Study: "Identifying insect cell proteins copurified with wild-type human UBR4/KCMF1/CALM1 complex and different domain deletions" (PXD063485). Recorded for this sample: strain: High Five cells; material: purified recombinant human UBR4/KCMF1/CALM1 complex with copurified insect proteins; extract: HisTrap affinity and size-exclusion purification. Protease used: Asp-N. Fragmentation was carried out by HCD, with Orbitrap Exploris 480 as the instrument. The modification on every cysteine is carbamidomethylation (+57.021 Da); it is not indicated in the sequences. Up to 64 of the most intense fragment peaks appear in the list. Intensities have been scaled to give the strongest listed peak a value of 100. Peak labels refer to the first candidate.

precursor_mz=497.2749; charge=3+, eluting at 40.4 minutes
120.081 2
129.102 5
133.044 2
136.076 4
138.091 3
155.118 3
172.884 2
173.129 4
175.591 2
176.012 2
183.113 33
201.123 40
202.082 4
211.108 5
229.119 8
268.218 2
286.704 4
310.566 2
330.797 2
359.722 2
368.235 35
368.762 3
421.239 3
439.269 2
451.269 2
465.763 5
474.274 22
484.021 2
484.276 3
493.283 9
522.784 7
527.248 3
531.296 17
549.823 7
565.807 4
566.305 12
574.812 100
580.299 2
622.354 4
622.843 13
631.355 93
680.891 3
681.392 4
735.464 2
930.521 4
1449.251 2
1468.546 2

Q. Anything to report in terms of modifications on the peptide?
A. Modifications to report: none.

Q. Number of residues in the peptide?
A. Its length is 12 residues.

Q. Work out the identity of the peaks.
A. 136.076 -> imm(Y), 201.123 -> a2, 202.082 -> int SN, 211.108 -> b2-H2O, 229.119 -> b2, 359.722 -> y5-NH3^2, 368.235 -> y5^2, 421.239 -> y10^3, 451.269 -> y3, 465.763 -> y7-NH3^2, 474.274 -> y7^2, 522.784 -> y8-NH3^2, 531.296 -> y8^2, 565.807 -> y9-H2O^2, 566.305 -> y9-NH3^2, 574.812 -> y9^2, 622.354 -> y10-H2O^2, 622.843 -> y10-NH3^2, 631.355 -> y10^2, 680.891 -> y11^2, 681.392 -> y11^2 iso1, 735.464 -> y5, 930.521 -> y7-NH3

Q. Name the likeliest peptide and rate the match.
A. EVLSNPDKRRIY
Est. probability: 0.99